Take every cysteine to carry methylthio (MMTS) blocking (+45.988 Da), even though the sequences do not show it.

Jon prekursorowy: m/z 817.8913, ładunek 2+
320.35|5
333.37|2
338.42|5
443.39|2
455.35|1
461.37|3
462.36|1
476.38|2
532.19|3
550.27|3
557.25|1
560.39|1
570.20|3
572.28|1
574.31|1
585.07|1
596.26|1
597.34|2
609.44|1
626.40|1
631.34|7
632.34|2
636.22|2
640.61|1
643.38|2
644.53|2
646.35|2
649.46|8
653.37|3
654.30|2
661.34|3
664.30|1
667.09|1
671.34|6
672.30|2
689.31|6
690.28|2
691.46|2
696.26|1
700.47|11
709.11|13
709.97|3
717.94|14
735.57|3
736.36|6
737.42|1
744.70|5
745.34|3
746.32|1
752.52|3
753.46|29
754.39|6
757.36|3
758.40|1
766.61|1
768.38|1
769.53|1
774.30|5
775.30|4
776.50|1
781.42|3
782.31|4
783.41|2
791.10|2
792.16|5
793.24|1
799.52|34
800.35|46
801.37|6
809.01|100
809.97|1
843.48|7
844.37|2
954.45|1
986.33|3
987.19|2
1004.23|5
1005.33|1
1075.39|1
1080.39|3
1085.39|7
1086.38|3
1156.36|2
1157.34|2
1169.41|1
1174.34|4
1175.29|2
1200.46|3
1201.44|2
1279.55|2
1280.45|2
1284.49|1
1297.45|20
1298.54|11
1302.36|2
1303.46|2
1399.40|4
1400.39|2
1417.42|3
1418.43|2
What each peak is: [(631.34, "y6"), (1085.39, "y10"), (1200.46, "y11"), (1297.45, "y12"), (649.46, "y12(2+)"), (717.94, "y13(2+)"), (753.46, "y14(2+)"), (792.16, "b7"), (1004.23, "b9"), (1174.34, "b11"), (1302.36, "b12"), (1417.42, "b13"), (1280.45, "y12-17"), (532.19, "b5-18"), (774.30, "b7-18"), (986.33, "b9-18"), (1157.34, "b11-17"), (1399.40, "b13-18"), (809.01, "precursor-18(2+)"), (632.34, "y6 isotope"), (793.24, "b7 isotope"), (1005.33, "b9 isotope"), (1086.38, "y10 isotope"), (1175.29, "b11 isotope"), (1201.44, "y11 isotope"), (1298.54, "y12 isotope"), (1303.46, "b12 isotope"), (1418.43, "b13 isotope")]
Peptide call: EAHPDNQPDAVKDAK
Conf.: very high, 99%
Not ruled out: none
PTMs: none; Error: -1.0 ppm; Share of listed intensity explained: 49%; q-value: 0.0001; From protein: Glutathione S-transferase Z2 (A0A223FQZ2); Protein positions: 201-215; Neutral mass: 1633.768 Da

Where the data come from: The sample analysed here came from Bemisia tabaci. Peptides were produced with trypsin as the protease. The peptides were measured on LTQ Orbitrap Velos. The fragment scans are low resolution (about ±0.5 m/z).